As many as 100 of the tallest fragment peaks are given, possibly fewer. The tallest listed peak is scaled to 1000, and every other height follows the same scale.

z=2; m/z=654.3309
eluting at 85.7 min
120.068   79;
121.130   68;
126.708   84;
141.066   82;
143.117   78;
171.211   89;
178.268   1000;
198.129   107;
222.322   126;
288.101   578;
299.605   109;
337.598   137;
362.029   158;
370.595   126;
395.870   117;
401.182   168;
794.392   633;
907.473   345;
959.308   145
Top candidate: (carb)-PM(ox)ILGYWNVR
P(correct): 0.40
Also possible: none found
Precursor neutral mass: 1306.647 Da
Peak labels:
m/z 794.39: y6
m/z 288.10: b2
m/z 907.47: y7
m/z 401.18: b3
m/z 141.07: b1

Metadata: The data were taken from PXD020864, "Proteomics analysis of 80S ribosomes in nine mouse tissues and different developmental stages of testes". The sample analysed here came from Mus musculus. Sample details: material: kidney; time: adult; extract: 80S ribosome (monosome) proteins. Protease: trypsin. Run on Orbitrap Fusion Lumos, fragmented with HCD.